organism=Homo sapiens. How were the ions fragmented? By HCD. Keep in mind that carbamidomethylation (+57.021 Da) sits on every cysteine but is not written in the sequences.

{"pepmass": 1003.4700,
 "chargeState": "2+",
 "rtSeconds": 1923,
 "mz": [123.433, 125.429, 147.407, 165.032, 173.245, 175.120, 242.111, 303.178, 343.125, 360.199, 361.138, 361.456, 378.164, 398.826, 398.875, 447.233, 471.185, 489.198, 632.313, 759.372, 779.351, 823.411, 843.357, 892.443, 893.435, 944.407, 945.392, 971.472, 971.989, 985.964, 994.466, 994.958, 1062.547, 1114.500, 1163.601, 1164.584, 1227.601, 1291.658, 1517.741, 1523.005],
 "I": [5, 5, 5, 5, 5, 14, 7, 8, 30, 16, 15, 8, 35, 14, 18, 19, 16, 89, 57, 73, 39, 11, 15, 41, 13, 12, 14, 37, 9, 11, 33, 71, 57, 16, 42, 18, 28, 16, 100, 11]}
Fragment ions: 175.12 -> y1, 303.18 -> y3, 360.20 -> y4, 447.23 -> y5, 632.31 -> y8, 779.35 -> y9, 892.44 -> y10, 1062.55 -> y12, 1163.60 -> y13, 1291.66 -> y14, 1517.74 -> y16, 759.37 -> y16(2+), 823.41 -> y17(2+), 361.14 -> b4, 489.20 -> b5, 843.36 -> b8, 944.41 -> b9, 1114.50 -> b11, 1227.60 -> b12, 343.13 -> b4-H2O, 471.19 -> b5-H2O, 971.47 -> p-CH4SO(2+), 994.47 -> p-H2O(2+), 994.96 -> p-NH3(2+)
Leading candidate: SGSEQPEQTGLLM[Oxidation]GGASGGAR
Confidence: firm, 99%
Calculated mass: 2004.9171 Da
Precursor error: +4.2 ppm
Intensity explained: 82%
Bonds covered: 12 of 20